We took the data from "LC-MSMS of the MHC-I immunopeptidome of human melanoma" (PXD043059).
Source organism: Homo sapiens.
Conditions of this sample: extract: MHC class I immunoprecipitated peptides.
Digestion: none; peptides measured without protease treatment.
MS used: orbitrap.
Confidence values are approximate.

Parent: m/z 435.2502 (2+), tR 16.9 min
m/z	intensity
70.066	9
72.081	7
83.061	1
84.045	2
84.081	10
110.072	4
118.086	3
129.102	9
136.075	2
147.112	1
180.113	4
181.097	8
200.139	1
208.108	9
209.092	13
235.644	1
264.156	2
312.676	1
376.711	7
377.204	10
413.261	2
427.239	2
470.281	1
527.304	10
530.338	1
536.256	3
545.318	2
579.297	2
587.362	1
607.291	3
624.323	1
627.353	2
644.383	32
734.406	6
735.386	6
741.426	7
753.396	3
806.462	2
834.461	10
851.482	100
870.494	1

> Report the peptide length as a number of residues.
Its length is 9 residues.

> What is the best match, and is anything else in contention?
QPGGGRAKV (near certain)

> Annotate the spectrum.
70.07 imm P | 72.08 imm V | 84.05 imm Q-NH3 | 84.08 imm K-NH3 | 118.09 y1 | 208.11 b2-H2O | 209.09 b2-NH3 | 376.71 b8²⁺ | 413.26 int(GRAK) | 530.34 y5 | 536.26 b6-NH3 | 587.36 y6 | 607.29 b7-NH3 | 624.32 b7 | 627.35 y7-NH3 | 644.38 y7 | 734.41 b8-H2O | 735.39 b8-NH3 | 741.43 y8

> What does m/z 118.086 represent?
You are looking at y1 at m/z 118.086, which corresponds to the last residue (V), charge 1+.

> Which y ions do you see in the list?
y1, y5, y6, y7 and y8.

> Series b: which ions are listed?
b7 and b8.

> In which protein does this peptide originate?
Microtubule-associated protein 4 (MAP4, P27816), residues 948 to 956.